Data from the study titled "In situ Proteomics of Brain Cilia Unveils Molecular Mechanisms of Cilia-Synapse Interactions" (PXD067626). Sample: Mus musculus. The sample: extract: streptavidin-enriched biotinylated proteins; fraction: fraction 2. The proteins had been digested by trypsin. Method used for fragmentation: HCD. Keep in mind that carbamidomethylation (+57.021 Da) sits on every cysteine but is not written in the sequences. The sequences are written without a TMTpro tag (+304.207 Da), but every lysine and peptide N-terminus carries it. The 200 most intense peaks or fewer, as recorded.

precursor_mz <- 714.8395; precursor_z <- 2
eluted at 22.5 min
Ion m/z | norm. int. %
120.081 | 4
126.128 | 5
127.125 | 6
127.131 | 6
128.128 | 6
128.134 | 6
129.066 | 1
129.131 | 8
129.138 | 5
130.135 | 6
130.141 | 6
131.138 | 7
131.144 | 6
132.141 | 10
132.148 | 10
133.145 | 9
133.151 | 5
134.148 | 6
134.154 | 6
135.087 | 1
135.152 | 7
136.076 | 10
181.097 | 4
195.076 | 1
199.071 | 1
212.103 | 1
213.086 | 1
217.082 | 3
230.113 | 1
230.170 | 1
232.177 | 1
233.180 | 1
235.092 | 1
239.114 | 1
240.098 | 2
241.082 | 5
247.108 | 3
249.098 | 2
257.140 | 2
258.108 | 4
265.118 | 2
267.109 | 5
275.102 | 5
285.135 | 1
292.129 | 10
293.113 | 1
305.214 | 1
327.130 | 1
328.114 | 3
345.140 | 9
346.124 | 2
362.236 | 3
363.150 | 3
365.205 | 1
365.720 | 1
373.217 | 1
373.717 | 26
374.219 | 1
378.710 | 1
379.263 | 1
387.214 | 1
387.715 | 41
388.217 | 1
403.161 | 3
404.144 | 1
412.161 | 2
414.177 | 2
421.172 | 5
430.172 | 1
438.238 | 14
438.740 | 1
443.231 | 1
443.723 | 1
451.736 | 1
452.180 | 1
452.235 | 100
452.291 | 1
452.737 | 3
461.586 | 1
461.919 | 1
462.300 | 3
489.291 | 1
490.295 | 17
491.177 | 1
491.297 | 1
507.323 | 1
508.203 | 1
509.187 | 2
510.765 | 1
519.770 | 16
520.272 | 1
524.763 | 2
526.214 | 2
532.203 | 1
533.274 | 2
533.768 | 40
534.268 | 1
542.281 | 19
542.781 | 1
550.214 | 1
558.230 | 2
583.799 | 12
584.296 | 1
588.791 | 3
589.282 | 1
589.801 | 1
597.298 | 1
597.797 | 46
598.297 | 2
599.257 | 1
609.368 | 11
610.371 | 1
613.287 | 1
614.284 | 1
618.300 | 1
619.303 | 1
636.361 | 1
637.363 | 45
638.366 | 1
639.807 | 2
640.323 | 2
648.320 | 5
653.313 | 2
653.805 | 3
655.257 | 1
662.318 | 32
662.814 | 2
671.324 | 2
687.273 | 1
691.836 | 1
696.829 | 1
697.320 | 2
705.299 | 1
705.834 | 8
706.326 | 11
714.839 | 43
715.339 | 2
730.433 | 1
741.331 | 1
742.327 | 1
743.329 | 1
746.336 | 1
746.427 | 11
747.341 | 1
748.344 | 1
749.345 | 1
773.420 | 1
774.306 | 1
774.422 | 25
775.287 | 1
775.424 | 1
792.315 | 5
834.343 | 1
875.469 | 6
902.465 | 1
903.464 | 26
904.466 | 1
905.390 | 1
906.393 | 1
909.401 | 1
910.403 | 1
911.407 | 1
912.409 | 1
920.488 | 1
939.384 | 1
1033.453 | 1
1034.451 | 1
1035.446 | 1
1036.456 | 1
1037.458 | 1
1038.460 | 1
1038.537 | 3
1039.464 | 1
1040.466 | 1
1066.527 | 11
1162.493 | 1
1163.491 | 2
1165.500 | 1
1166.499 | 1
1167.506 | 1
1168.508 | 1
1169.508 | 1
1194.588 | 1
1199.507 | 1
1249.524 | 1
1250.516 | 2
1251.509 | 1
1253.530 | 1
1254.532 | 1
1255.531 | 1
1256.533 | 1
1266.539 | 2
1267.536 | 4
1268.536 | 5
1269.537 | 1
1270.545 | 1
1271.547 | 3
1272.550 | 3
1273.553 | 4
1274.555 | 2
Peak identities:
- 235.09: y2
- 363.15: y3
- 526.21: y4
- 655.26: y5
- 792.32: y6
- 939.38: y7
- 362.24: b1
- 490.30: b2
- 637.36: b3
- 774.42: b4
- 387.72: b4++
- 903.46: b5
- 452.24: b5++
- 1066.53: b6
- 533.77: b6++
- 1194.59: b7
- 597.80: b7++
- 662.32: b8++
- 217.08: y2-H2O
- 345.14: y3-H2O
- 346.12: y3-NH3
- 508.20: y4-H2O
- 509.19: y4-NH3
- 774.31: y6-H2O
- 775.29: y6-NH3
- 378.71: b4-H2O++
- 443.23: b5-H2O++
- 443.72: b5-NH3++
- 524.76: b6-H2O++
- 588.79: b7-H2O++
- 589.28: b7-NH3++
- 653.31: b8-H2O++
- 653.81: b8-NH3++
- 462.30: a2
- 609.37: a3
- 746.43: a4
- 875.47: a5
- 1038.54: a6
- 705.83: parent-H2O++
- 706.33: parent-NH3++
- 714.84: parent++
- 230.11: int QE-CO
- 239.11: int HE-CO
- 240.10: int QE-H2O
- 249.10: int HE-H2O
- 257.14: int FH-CO
- 258.11: int QE
- 265.12: int EY-CO
- 267.11: int HE
- 275.10: int EY-H2O
- 285.14: int FH
- 292.13: int YQ
- 293.11: int EY
- 403.16: int EYQ-H2O
- 412.16: int HEY-H2O
- 414.18: int FHE
- 421.17: int EYQ
- 430.17: int HEY
- 550.21: int EYQE
- 558.23: int HEYQ
- 120.08: immonium F
- 136.08: immonium Y
- 305.21: intact tag
- 126.13: tag reporter
- 127.13: tag reporter
- 127.13: tag reporter
- 128.13: tag reporter
- 128.13: tag reporter
- 129.13: tag reporter
- 129.14: tag reporter
- 130.14: tag reporter
- 130.14: tag reporter
- 131.14: tag reporter
- 131.14: tag reporter
- 132.14: tag reporter
- 132.15: tag reporter
- 133.15: tag reporter
- 133.15: tag reporter
- 134.15: tag reporter
- 134.15: tag reporter
- 135.15: tag reporter
- 388.22: b4++ iso1
- 452.74: b5++ iso1
- 491.30: b2 iso1
- 534.27: b6++ iso1
- 598.30: b7++ iso1
- 610.37: a3 iso1
- 638.37: b3 iso1
- 662.81: b8++ iso1
- 715.34: parent++ iso1
- 775.42: b4 iso1
- 904.47: b5 iso1
Rank 1: GQFHEYQES
P(correct): 99%
PTMs: only the fixed ones
Chemical formula: C57[13C]7H90N14[15N]2O21
Monoisotopic mass: 1427.6642 Da
Error: +0.2 ppm
Matched intensity: 78%
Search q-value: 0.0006
Measured neutral mass: 1427.664 Da
Residues whose order the peaks leave open: none